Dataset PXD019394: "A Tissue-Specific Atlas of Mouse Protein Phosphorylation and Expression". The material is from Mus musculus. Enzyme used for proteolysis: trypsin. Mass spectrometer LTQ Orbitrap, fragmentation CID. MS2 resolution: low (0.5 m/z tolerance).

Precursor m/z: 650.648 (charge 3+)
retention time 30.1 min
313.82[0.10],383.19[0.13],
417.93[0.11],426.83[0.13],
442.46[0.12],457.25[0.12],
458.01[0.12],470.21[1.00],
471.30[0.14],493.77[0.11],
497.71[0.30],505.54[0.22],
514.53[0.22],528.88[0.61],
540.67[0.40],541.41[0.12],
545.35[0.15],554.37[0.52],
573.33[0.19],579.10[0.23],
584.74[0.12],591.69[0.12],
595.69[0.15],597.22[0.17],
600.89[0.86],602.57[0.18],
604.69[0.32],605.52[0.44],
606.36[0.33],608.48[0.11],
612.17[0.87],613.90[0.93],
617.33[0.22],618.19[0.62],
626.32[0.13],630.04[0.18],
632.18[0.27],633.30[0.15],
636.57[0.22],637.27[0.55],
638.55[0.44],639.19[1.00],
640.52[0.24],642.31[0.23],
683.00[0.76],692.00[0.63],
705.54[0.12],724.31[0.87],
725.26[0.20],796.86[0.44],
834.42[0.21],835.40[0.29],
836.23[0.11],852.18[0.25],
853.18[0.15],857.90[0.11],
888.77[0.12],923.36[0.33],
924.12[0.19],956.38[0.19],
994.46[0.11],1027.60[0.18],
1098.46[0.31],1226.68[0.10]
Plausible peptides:
* AKGTPALTSEAAQSS[Phospho]PPTR, 98%
Elemental formula: C78H133N24O32P
Backbone bonds with an ion: 9 of 18
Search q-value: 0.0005
Protein match: Ras-associating and dilute domain-containing protein (Radil, Q69Z89)
Location: 221-239
Organism: Mus musculus
Stretches of unproven order: A1-T4, P5-L7, T8-E10, P16-T18
Annotation:
m/z 470.21: y4+
m/z 637.27: y5+
m/z 724.31: y6+
m/z 852.18: y7+
m/z 426.83: y7++
m/z 923.36: y8+
m/z 994.46: y9+
m/z 497.71: y9++
m/z 796.86: y15++
m/z 639.19: b7+
m/z 956.38: b10+
m/z 1027.60: b11+
m/z 514.53: b11++
m/z 1098.46: b12+
m/z 1226.68: b13+
m/z 613.90: b13++
m/z 888.77: b18++
m/z 626.32: y6-H3PO4+
m/z 313.82: y6-H3PO4++
m/z 692.00: b15-H3PO4++
m/z 618.19: prec-H3PO4+++
m/z 471.30: y4+ isotope
m/z 725.26: y6+ isotope
m/z 853.18: y7+ isotope